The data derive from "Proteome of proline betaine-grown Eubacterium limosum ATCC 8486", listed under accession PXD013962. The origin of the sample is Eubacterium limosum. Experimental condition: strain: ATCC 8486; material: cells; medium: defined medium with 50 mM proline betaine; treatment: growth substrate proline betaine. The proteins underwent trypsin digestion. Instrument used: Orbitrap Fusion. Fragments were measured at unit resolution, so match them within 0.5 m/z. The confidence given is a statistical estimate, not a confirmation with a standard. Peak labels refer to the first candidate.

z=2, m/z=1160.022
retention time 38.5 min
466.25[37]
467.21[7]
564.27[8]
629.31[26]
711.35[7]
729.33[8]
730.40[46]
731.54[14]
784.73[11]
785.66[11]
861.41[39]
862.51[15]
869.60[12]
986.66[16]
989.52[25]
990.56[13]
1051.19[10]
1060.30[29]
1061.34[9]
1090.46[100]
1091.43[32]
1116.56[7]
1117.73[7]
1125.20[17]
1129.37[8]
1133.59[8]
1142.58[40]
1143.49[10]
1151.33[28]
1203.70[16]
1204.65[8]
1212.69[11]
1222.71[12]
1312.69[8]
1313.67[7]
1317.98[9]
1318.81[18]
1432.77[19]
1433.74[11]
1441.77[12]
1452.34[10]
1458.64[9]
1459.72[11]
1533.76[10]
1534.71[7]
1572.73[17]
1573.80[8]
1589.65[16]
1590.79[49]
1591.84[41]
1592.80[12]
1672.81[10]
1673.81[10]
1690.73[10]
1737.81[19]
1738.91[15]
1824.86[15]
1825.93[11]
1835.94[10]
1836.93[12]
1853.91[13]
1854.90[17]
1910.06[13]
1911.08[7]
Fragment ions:
466.25 → y4
629.31 → y5
730.40 → y6
861.41 → y7
989.52 → y8
1090.46 → y9
1203.70 → y10
1432.77 → y12
1533.76 → y13
1590.79 → y14
1737.81 → y15
869.60 → y15 2+
1824.86 → y16
986.66 → y17 2+
1060.30 → y18 2+
729.33 → b6
1116.56 → b10
1458.64 → b13
1589.65 → b14
1690.73 → b15
1853.91 → b16
1051.19 → y18-H2O 2+
564.27 → b5-H2O
711.35 → b6-H2O
1312.69 → b12-H2O
1672.81 → b15-H2O
1572.73 → b14-NH3 or y14-H2O
1151.33 → parent-H2O 2+
731.54 → y6 isotope
862.51 → y7 isotope
990.56 → y8 isotope
1091.43 → y9 isotope
1204.65 → y10 isotope
1433.74 → y12 isotope
1534.71 → y13 isotope
1591.84 → y14 isotope
1673.81 → b15-H2O isotope
1738.91 → y15 isotope
1825.93 → y16 isotope
1854.90 → b16 isotope
First choice: AEFFSFGTNDLTQMTYGFSR
Reliability: very strong, 99%
Formula: C105H147N25O33S
Share of listed intensity explained: 74%
Bonds covered: 14 of 19